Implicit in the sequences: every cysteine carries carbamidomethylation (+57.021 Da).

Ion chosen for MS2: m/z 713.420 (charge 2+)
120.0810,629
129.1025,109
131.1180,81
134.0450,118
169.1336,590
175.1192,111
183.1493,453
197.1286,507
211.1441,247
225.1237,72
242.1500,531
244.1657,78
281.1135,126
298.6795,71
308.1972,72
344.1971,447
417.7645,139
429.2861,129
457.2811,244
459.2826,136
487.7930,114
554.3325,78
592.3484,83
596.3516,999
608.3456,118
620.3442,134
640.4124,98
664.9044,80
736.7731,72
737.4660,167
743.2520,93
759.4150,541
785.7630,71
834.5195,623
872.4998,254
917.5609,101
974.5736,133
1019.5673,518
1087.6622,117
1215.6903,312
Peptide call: PLPVFLYPPVQR
Match probability: 99%
Runners-up: nothing close
Modifications: none
Elemental formula: C71H108N16O15
Calculated mass: 1424.8180 Da
Cleavages seen: 7 of 11
Protein: Pogo transposable element with ZNF domain (POGZ, Q7Z3K3)
Protein positions: 724-735
Taxon: Homo sapiens
Neutral mass: 1424.825 Da
Fragment annotation: y5+ = 596.3516, imm F = 120.0810, int. PV-CO = 169.1336, y6+ = 759.4150, y8+ = 1019.5673, int. PV = 197.1286, a2+ = 183.1493, int. PVF = 344.1971, y10+ = 1215.6903, y7+ = 872.4998, b2+ = 211.1441, int. LPVF = 457.2811, int. PVFLY = 620.3442, y10++ = 608.3456, y1+ = 175.1192, b5+ = 554.3325, b3+ = 308.1972

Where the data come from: Species sampled: Homo sapiens. Tissue lysis, tryptic digestion, phosphopeptide enrichment, LC-MS/MS on a Q Exactive. The sample: method: Q Exactive. How were the ions fragmented? By HCD.